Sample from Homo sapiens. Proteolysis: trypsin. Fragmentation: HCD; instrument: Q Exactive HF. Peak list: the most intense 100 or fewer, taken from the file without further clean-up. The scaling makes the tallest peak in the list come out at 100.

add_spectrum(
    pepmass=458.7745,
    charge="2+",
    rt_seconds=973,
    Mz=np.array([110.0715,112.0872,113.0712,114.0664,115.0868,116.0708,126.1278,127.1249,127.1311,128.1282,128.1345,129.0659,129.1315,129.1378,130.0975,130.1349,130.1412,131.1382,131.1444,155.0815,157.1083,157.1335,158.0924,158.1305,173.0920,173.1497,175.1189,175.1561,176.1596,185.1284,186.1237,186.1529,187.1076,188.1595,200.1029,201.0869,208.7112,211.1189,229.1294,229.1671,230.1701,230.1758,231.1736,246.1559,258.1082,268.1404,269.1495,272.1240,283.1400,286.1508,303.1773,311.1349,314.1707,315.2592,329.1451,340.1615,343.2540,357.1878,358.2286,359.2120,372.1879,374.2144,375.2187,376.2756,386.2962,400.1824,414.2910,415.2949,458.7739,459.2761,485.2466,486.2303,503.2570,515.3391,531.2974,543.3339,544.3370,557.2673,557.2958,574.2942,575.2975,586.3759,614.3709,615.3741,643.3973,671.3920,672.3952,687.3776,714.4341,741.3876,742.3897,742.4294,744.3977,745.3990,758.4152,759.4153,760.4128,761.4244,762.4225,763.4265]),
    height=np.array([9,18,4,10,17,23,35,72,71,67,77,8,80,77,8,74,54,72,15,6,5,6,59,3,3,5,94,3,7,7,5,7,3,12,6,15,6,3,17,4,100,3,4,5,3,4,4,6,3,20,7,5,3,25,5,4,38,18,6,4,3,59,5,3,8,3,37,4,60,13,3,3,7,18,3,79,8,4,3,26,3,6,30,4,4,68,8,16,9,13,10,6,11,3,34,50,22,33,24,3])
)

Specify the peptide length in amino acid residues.
Number of residues: 7.

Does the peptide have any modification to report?
Yes. Modification(s): a TMT 6/10/11-plex tag on the N-terminus.

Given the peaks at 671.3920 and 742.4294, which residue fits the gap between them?
Spacing 71.0374 -> alanine (A), residue mass 71.0371.

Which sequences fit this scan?
(+229.16)-LAEAGAR
Probability: 0.99

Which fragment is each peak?
112.0872	imm R-NH3
126.1278	reporter ion
127.1249	reporter ion
127.1311	reporter ion
128.1282	reporter ion
128.1345	reporter ion
129.0659	int AG
129.1315	reporter ion
129.1378	reporter ion
130.1349	reporter ion
130.1412	reporter ion
131.1382	reporter ion
131.1444	reporter ion
157.1083	y1-H2O
158.0924	y1-NH3
173.0920	int AE-CO
175.1189	y1
200.1029	int AGA
201.0869	int AE
229.1294	y2-NH3
230.1701	whole tag
231.1736	whole tag 13C
246.1559	y2
258.1082	int EAG
272.1240	int AEA
286.1508	y3-NH3
303.1773	y3
315.2592	a1
329.1451	int AEAG
343.2540	b1
357.1878	y4-NH3
374.2144	y4
375.2187	y4 13C
386.2962	a2
414.2910	b2
415.2949	b2 13C
458.7739	precursor^2
459.2761	precursor^2 13C
485.2466	y5-H2O
486.2303	y5-NH3
503.2570	y5
515.3391	a3
543.3339	b3
544.3370	b3 13C
557.2673	y6-NH3
574.2942	y6
575.2975	y6 13C
586.3759	a4
614.3709	b4
615.3741	b4 13C
643.3973	a5
671.3920	b5
672.3952	b5 13C
714.4341	a6
742.4294	b6

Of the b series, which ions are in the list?
b1, b2, b3, b4, b5 and b6.

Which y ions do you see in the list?
y1, y2, y3, y4, y5 and y6.

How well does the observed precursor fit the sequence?
The computed m/z is 458.7743; the error is therefore +0.4 ppm.